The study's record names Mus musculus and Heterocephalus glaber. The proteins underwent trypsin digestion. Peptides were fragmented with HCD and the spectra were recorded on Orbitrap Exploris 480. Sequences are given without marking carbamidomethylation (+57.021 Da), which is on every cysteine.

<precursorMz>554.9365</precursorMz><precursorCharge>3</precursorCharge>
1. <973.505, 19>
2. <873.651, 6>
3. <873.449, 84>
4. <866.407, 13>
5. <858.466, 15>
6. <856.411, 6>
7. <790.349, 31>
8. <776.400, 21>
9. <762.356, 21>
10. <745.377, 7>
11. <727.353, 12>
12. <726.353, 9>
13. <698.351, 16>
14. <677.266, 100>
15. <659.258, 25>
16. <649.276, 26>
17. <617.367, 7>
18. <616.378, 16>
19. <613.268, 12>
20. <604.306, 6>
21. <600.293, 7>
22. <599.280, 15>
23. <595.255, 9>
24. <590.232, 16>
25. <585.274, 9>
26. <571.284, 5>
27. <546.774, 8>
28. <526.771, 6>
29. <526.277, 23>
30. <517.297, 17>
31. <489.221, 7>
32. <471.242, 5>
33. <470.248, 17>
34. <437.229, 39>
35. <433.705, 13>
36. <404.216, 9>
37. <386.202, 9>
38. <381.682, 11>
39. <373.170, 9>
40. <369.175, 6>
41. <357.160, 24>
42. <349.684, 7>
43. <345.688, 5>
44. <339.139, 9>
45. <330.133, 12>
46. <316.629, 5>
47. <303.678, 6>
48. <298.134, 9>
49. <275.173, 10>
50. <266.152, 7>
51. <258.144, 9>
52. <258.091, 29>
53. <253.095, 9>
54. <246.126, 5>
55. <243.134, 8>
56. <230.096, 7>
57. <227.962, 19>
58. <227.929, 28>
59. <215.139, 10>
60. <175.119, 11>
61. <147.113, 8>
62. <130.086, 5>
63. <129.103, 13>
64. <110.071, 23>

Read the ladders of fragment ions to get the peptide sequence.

With a charge of 3+, the precursor at m/z 554.9365 amounts to 1661.788 Da as a neutral molecule.

y ladder as read from the C-terminus, with water plus a proton (19.018) as the base:
y1 147.113: +128.095 = K
y2 275.173: +128.060 = Q
y3 404.216: +129.043 = E
y4 517.297: +113.081 = L/I
y5 616.378: +99.081 = V
y6 776.400: +160.022 = C(+57.02)
y7 873.449: +97.049 = P
Final y -> MH+: 789.35 = a stretch that the mass alone does not identify

Starting from a proton (1.007), the b series reads from the N-terminus:
b? 590.232: +589.225 = a stretch that the mass alone does not identify
b? 677.266: +87.034 = S
b? 790.349: +113.083 = L/I

Putting the steps together: [589.225 Da]SLPCVLEQK. This is not a full sequence. Leu and Ile weigh the same, so both are written L.

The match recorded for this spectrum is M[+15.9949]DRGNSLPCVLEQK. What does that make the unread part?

589.225 = M[+15.9949]DRGN (calculated 589.228)
Peptide mass: 1661.787 Da (calculated).

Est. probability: 0.99
Annotation: 147.113 (y1 +K), 275.173 (y2 +Q), 404.216 (y3 +E), 517.297 (y4 +L), 616.378 (y5 +V), 776.400 (y6 +C), 873.449 (y7 +P), 437.229 (y7²⁺), 590.232 (b5), 677.266 (b6 +S), 339.139 (b6²⁺), 790.349 (b7 +L), 129.103 (y1-H2O), 130.086 (y1-NH3), 258.144 (y2-NH3), 386.202 (y3-H2O), 856.411 (y7-NH3), 613.268 (b6-CH4SO), 659.258 (b6-H2O), 330.133 (b6-H2O²⁺), 726.353 (b7-CH4SO), 649.276 (a6), 762.356 (a7), 215.139 (internal LE-CO), 230.096 (internal PC-CO), 243.134 (internal LE), 258.091 (internal PC), 357.160 (internal PCV)